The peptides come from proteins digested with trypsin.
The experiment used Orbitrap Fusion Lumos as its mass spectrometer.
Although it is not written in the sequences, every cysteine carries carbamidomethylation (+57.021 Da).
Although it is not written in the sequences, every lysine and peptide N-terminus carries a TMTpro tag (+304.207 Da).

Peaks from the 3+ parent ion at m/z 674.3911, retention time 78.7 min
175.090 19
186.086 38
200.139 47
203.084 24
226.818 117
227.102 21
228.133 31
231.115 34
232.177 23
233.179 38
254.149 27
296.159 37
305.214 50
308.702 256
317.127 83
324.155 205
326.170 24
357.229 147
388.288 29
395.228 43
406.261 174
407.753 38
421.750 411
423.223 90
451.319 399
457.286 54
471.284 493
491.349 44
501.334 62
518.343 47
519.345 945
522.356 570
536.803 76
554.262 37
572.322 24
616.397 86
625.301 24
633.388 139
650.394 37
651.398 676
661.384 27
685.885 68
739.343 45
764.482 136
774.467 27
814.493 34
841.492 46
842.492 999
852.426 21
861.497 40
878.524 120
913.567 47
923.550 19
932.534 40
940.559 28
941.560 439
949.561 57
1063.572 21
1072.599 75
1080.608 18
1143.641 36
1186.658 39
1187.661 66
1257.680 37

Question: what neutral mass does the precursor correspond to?
(m/z − 1.00728) × 3 = 2020.151 Da.

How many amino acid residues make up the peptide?
It has 13 residues.

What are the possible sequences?
1) TLPPEVMANIEAK	0.99

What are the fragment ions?
451.32 (y1); 522.36 (y2); 651.40 (y3); 764.48 (y4); 878.52 (y5); 949.56 (y6); 1080.61 (y7); 406.26 (b1); 519.35 (b2); 616.40 (b3); 842.49 (b5); 941.56 (b6); 1072.60 (b7); 1143.64 (b8); 1257.68 (b9); 633.39 (y3-H2O); 861.50 (y5-NH3); 932.53 (y6-NH3); 1063.57 (y7-NH3); 501.33 (b2-H2O); 923.55 (b6-H2O); 491.35 (a2); 814.49 (a5); 913.57 (a6); 175.09 (int. MA-CO); 186.09 (int. AN); 200.14 (int. NI-CO); 203.08 (int. MA); 227.10 (int. PE); 228.13 (int. NI); 231.12 (int. VM); 317.13 (int. MAN); 324.16 (int. PPE); 326.17 (int. PEV); 423.22 (int. PPEV); 554.26 (int. PPEVM); 625.30 (int. PPEVMA); 305.21 (whole tag)

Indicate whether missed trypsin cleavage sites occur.
No missed sites.

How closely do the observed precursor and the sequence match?
Using the theoretical m/z of 674.3914, one obtains an error of -0.5 ppm.

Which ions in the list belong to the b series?
b1, b2, b3, b5, b6, b7, b8 and b9.